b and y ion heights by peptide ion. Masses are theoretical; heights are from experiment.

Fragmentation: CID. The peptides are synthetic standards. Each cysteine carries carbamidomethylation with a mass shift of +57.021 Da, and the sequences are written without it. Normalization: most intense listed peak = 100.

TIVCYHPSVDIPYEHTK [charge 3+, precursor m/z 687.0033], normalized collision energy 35
215.139; 25 (b_2)
248.160; 1 (y_2)
257.635; 1 (y_4 2+)
314.207; 9 (b_3)
339.166; 1 (y_5 2+)
385.219; 3 (y_3)
387.684; 61 (b_6 2+)
387.693; 61 (y_6 2+)
436.210; 1 (b_7 2+)
444.235; 46 (y_7 2+)
474.238; 5 (b_4)
479.726; 4 (b_8 2+)
514.262; 3 (y_4)
529.260; 4 (b_9 2+)
551.282; 5 (y_9 2+)
586.774; 29 (b_10 2+)
594.798; 6 (y_10 2+)
637.301; 5 (b_5)
643.316; 59 (b_11 2+)
643.325; 59 (y_11 2+)
691.842; 1 (b_12 2+)
711.854; 17 (y_12 2+)
773.374; 1 (b_13 2+)
774.360; 100 (b_6)
774.378; 100 (y_6)
837.895; 1 (b_14 2+)
871.413; 1 (b_7)
887.462; 10 (y_7)
958.445; 14 (b_8)
979.477; 5 (y_16 2+)
1002.489; 6 (y_8)
1057.514; 3 (b_9)
1101.557; 1 (y_9)
1172.541; 27 (b_10)
1188.589; 1 (y_10)
1285.625; 25 (b_11)
1285.642; 25 (y_11)

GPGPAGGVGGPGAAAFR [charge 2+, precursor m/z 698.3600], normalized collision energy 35
212.103; 1 (b_3)
309.156; 1 (b_4)
322.187; 6 (y_2)
380.193; 10 (b_5)
393.224; 9 (y_3)
402.212; 1 (y_9 2+)
437.214; 9 (b_6)
464.262; 14 (y_4)
480.257; 1 (y_11 2+)
494.236; 9 (b_7)
508.767; 2 (y_12 2+)
535.299; 5 (y_5)
544.286; 1 (y_13 2+)
592.812; 65 (y_14 2+)
593.304; 65 (b_8)
621.323; 22 (y_15 2+)
650.326; 5 (b_9)
669.849; 15 (y_16 2+)
689.373; 50 (y_7)
707.347; 2 (b_10)
746.394; 26 (y_8)
803.416; 100 (y_9)
804.400; 32 (b_11)
861.421; 1 (b_12)
902.484; 21 (y_10)
932.458; 5 (b_13)
959.506; 35 (y_11)
1003.496; 4 (b_14)
1016.527; 39 (y_12)
1074.533; 6 (b_15)
1087.564; 4 (y_13)
1184.617; 3 (y_14)
1221.601; 5 (b_16)
1241.639; 10 (y_15)

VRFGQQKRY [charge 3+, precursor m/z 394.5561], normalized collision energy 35
128.592; 1 (b_2 2+)
182.081; 13 (y_1)
202.126; 1 (b_3 2+)
230.637; 1 (b_4 2+)
233.642; 5 (y_3 2+)
256.177; 44 (b_2)
294.666; 38 (b_5 2+)
297.672; 8 (y_4 2+)
338.182; 55 (y_2)
361.701; 7 (y_5 2+)
390.212; 1 (y_6 2+)
403.245; 6 (b_3)
422.743; 3 (b_7 2+)
460.267; 56 (b_4)
463.746; 53 (y_7 2+)
466.277; 100 (y_3)
541.796; 21 (y_8 2+)
588.325; 56 (b_5)
594.336; 61 (y_4)
716.384; 11 (b_6)
722.394; 1 (y_5)
779.416; 2 (y_6)
844.479; 3 (b_7)
926.484; 1 (y_7)

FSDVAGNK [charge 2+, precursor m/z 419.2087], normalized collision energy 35
147.113; 2 (y_1)
195.111; 1 (y_4 2+)
235.108; 29 (b_2)
261.156; 3 (y_2)
302.158; 3 (y_6 2+)
318.177; 19 (y_3)
350.135; 30 (b_3)
389.214; 58 (y_4)
449.203; 16 (b_4)
488.283; 42 (y_5)
520.240; 12 (b_5)
577.262; 1 (b_6)
603.310; 100 (y_6)
690.342; 43 (y_7)
691.305; 17 (b_7)

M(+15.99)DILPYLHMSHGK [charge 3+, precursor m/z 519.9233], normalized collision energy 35
147.113; 1 (y_1)
171.100; 1 (y_3 2+)
204.134; 1 (y_2)
214.616; 1 (y_4 2+)
263.070; 10 (b_2)
341.193; 1 (y_3)
348.666; 6 (y_6 2+)
376.154; 23 (b_3)
405.208; 1 (y_7 2+)
428.225; 2 (y_4)
486.740; 4 (y_8 2+)
489.238; 7 (b_4)
500.252; 5 (b_8 2+)
535.266; 78 (y_9 2+)
559.266; 5 (y_5)
565.772; 1 (b_9 2+)
586.291; 1 (b_5)
591.808; 100 (y_10 2+)
609.288; 1 (b_10 2+)
648.350; 51 (y_11 2+)
677.818; 1 (b_11 2+)
696.325; 7 (y_6)
705.864; 11 (y_12 2+)
706.328; 10 (b_12 2+)
749.354; 1 (b_6)
809.409; 2 (y_7)
862.438; 1 (b_7)
972.472; 1 (y_8)
999.497; 1 (b_8)
1069.525; 2 (y_9)
1130.537; 1 (b_9)
1182.609; 1 (y_10)
1217.569; 1 (b_10)

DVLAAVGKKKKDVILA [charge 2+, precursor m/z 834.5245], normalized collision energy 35
316.223; 1 (y_3)
328.187; 3 (b_3)
399.224; 2 (b_4)
415.292; 1 (y_4)
470.261; 6 (b_5)
530.318; 1 (y_5)
550.364; 1 (y_10 2+)
569.329; 4 (b_6)
626.351; 5 (b_7)
627.382; 2 (b_12 2+)
635.416; 1 (y_12 2+)
658.413; 3 (y_6)
670.935; 2 (y_13 2+)
676.917; 12 (b_13 2+)
727.477; 3 (y_14 2+)
733.459; 57 (b_14 2+)
754.446; 4 (b_8)
786.508; 4 (y_7)
790.001; 100 (b_15 2+)
882.541; 3 (b_9)
914.603; 3 (y_8)
1010.636; 7 (b_10)
1042.698; 2 (y_9)
1099.720; 5 (y_10)
1138.731; 4 (b_11)
1198.788; 2 (y_11)
1253.758; 2 (b_12)
1269.825; 1 (y_12)
1340.862; 1 (y_13)
1352.826; 1 (b_13)
1453.946; 1 (y_14)
1465.910; 1 (b_14)
1578.994; 1 (b_15)

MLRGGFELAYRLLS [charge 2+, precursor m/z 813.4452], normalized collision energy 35
245.132; 1 (b_2)
332.218; 1 (y_3)
396.197; 1 (b_7 2+)
401.233; 12 (b_3)
418.255; 1 (y_7 2+)
452.739; 2 (b_8 2+)
458.254; 2 (b_4)
488.258; 8 (b_9 2+)
488.319; 8 (y_4)
515.276; 2 (b_5)
556.311; 3 (y_9 2+)
569.789; 4 (b_10 2+)
613.332; 1 (y_11 2+)
647.840; 88 (b_11 2+)
651.382; 10 (y_5)
662.344; 6 (b_6)
691.383; 19 (y_12 2+)
704.382; 31 (b_12 2+)
722.420; 13 (y_6)
747.925; 25 (y_13 2+)
760.924; 100 (b_13 2+)
791.387; 35 (b_7)
835.504; 36 (y_7)
904.471; 17 (b_8)
964.546; 8 (y_8)
975.508; 31 (b_9)
1111.615; 8 (y_9)
1138.571; 15 (b_10)
1168.636; 8 (y_10)
1225.658; 41 (y_11)
1294.672; 1 (b_11)
1381.759; 1 (y_12)
1407.757; 1 (b_12)
1520.841; 1 (b_13)

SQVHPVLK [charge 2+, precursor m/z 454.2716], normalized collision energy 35
147.113; 6 (y_1)
216.098; 62 (b_2)
260.197; 15 (y_2)
275.143; 1 (b_5 2+)
297.192; 4 (y_5 2+)
315.166; 20 (b_3)
346.726; 11 (y_6 2+)
359.265; 4 (y_3)
381.219; 2 (b_7 2+)
410.756; 3 (y_7 2+)
456.318; 1 (y_4)
549.278; 1 (b_5)
593.377; 66 (y_5)
648.346; 9 (b_6)
692.445; 100 (y_6)
761.430; 28 (b_7)
820.504; 1 (y_7)

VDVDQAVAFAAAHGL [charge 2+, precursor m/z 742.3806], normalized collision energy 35
215.103; 1 (b_2)
314.171; 3 (b_3)
326.182; 12 (y_3)
379.203; 1 (y_8 2+)
397.219; 13 (y_4)
429.198; 7 (b_4)
464.256; 1 (y_10 2+)
468.257; 41 (y_5)
528.285; 1 (y_11 2+)
539.294; 46 (y_6)
557.257; 11 (b_5)
628.294; 32 (b_6)
635.333; 9 (y_13 2+)
648.323; 21 (b_13 2+)
676.833; 9 (b_14 2+)
686.362; 60 (y_7)
692.846; 1 (y_14 2+)
727.362; 40 (b_7)
757.399; 100 (y_8)
798.399; 28 (b_8)
856.468; 59 (y_9)
927.505; 44 (y_10)
945.468; 29 (b_9)
1016.505; 32 (b_10)
1055.563; 14 (y_11)
1087.542; 14 (b_11)
1158.579; 8 (b_12)
1170.590; 18 (y_12)
1269.659; 4 (y_13)
1295.638; 1 (b_13)
1352.659; 1 (b_14)
1384.686; 1 (y_14)

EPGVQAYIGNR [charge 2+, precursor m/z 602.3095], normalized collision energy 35
175.119; 2 (y_1)
227.103; 2 (b_2)
284.124; 1 (b_3)
289.162; 7 (y_2)
346.183; 84 (y_3)
347.188; 8 (y_6 2+)
383.193; 4 (b_4)
411.217; 16 (y_7 2+)
459.267; 59 (y_4)
489.262; 10 (y_9 2+)
511.251; 4 (b_5)
537.788; 5 (y_10 2+)
582.288; 4 (b_6)
622.331; 60 (y_5)
693.368; 100 (y_6)
745.352; 1 (b_7)
821.426; 67 (y_7)
858.436; 3 (b_8)
915.457; 1 (b_9)
920.495; 2 (y_8)
977.516; 5 (y_9)
1029.500; 1 (b_10)
1074.569; 2 (y_10)

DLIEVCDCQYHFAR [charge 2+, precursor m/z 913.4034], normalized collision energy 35
342.202; 8 (b_3)
393.224; 20 (y_3)
471.245; 16 (b_4)
491.222; 2 (y_7 2+)
530.283; 36 (y_4)
548.735; 1 (y_8 2+)
570.313; 10 (b_5)
628.750; 12 (y_9 2+)
678.285; 38 (y_10 2+)
693.347; 24 (y_5)
717.295; 1 (b_11 2+)
730.344; 4 (b_6)
742.806; 49 (y_11 2+)
790.829; 2 (b_12 2+)
799.348; 43 (y_12 2+)
821.405; 11 (y_6)
826.348; 1 (b_13 2+)
845.371; 6 (b_7)
855.890; 30 (y_13 2+)
981.436; 48 (y_7)
1005.402; 3 (b_8)
1096.463; 34 (y_8)
1133.460; 4 (b_9)
1256.494; 100 (y_9)
1296.524; 9 (b_10)
1355.562; 33 (y_10)
1433.582; 21 (b_11)
1484.604; 25 (y_11)
1580.651; 12 (b_12)
1597.689; 1 (y_12)
1651.688; 10 (b_13)